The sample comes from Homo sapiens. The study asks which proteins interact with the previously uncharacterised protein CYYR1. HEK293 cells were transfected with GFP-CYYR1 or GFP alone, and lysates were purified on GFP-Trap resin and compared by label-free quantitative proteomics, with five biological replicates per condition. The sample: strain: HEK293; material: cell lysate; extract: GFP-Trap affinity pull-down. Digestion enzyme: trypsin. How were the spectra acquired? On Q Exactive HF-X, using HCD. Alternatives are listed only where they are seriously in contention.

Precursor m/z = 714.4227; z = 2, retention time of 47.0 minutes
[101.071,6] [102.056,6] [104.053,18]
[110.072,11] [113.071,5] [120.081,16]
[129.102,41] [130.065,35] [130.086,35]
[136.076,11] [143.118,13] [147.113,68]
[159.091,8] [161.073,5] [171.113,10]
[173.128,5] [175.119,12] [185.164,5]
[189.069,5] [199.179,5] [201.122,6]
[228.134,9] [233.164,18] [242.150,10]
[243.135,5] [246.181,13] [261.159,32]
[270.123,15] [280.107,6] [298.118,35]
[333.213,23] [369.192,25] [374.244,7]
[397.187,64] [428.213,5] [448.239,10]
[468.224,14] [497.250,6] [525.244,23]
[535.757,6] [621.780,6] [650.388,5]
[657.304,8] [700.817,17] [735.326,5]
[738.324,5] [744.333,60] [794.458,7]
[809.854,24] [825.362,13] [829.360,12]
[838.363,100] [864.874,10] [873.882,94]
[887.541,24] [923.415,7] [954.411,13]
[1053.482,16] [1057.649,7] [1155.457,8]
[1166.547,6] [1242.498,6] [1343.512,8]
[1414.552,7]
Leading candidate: GALEGLPRPPPPVK 99%
Modifications: none; Elemental formula: C66H110N18O17; Mass error: +0.8 ppm; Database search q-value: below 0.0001; Species: Homo sapiens; Neutral mass: 1426.831 Da
Explained peaks: 147.113 -> y1, 246.181 -> y2, 887.541 -> y8, 1057.649 -> y10, 650.388 -> y12(2+), 242.150 -> b3, 428.213 -> b5, 794.458 -> b8, 129.102 -> y1-H2O, 130.086 -> y1-NH3, 101.071 -> a2, 102.056 -> immonium E